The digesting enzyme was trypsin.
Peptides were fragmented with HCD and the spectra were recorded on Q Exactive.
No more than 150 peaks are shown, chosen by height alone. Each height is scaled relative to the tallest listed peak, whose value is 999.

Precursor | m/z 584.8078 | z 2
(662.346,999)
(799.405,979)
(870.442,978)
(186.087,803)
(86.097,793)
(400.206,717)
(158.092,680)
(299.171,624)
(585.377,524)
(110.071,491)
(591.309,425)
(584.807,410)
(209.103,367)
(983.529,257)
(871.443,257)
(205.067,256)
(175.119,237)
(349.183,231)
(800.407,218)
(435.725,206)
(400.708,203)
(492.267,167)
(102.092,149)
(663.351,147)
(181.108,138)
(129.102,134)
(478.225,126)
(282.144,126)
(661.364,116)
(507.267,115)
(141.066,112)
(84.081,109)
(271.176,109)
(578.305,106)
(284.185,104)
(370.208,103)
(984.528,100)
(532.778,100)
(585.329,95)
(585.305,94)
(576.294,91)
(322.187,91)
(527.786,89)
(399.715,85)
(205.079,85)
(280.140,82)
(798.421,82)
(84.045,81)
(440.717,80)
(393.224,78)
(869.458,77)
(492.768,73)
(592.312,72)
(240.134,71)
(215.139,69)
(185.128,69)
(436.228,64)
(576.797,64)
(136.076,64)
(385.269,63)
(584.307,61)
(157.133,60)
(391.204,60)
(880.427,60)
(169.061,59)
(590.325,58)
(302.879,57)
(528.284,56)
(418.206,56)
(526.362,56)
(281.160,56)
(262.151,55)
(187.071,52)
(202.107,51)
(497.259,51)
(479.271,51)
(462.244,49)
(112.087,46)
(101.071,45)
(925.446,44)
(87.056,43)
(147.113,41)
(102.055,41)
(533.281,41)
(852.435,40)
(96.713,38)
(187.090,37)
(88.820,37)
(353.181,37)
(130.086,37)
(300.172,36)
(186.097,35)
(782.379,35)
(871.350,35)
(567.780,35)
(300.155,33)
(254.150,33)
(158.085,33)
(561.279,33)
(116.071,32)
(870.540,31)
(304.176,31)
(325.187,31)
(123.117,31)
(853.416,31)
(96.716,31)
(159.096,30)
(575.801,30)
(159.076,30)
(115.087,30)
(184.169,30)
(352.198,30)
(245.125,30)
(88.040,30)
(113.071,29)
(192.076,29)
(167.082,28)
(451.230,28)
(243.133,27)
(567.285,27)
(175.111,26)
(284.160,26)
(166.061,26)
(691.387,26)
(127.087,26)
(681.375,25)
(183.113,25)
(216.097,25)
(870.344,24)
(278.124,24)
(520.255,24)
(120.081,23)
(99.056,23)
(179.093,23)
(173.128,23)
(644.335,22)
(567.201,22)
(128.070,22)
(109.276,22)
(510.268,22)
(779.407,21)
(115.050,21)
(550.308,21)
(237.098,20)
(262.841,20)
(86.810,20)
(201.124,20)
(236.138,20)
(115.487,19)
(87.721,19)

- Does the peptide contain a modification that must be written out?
  Yes, the following: deamidation on Q8.

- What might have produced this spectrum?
  NALAHALQ[+0.9840]SSR
How sure: 0.99

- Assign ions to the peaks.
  {"86.097": "Imm-L/I", "87.056": "a1", "110.071": "Imm-H", "112.087": "Imm-R-NH3", "157.133": "int AL-CO", "158.092": "a2", "159.096": "a2 13C", "169.061": "b2-NH3", "175.119": "y1", "181.108": "int AH-CO", "185.128": "int AL", "186.087": "b2", "187.090": "b2 13C", "209.103": "int AH", "215.139": "int LQ[+0.9840]-CO", "243.133": "int LQ[+0.9840]", "245.125": "y2-NH3", "262.151": "y2", "271.176": "a3", "280.140": "int AHA", "281.160": "b3-H2O", "282.144": "b3-NH3", "299.171": "b3", "300.172": "b3 13C", "322.187": "int LAH", "349.183": "y3", "352.198": "b4-H2O", "353.181": "b4-NH3", "370.208": "b4", "391.204": "y7-H2O++", "393.224": "int ALAH", "400.206": "y7++", "400.708": "y7++ 13C", "435.725": "y8++", "436.228": "y8++ 13C", "451.230": "int HALQ[+0.9840]", "478.225": "y4", "479.271": "a5", "492.267": "y9++", "492.768": "y9++ 13C", "507.267": "b5", "527.786": "y10++", "528.284": "y10++ 13C", "550.308": "a6", "561.279": "b6-NH3", "575.801": "precursor-H2O++", "576.294": "precursor-NH3++", "576.797": "precursor-NH3++ 13C", "578.305": "b6", "584.807": "precursor++", "585.305": "precursor++ 13C", "591.309": "y5", "592.312": "y5 13C", "644.335": "y6-H2O", "662.346": "y6", "663.351": "y6 13C", "691.387": "b7", "782.379": "y7-NH3", "799.405": "y7", "800.407": "y7 13C", "852.435": "y8-H2O", "853.416": "y8-NH3", "870.442": "y8", "871.443": "y8 13C", "983.529": "y9", "984.528": "y9 13C"}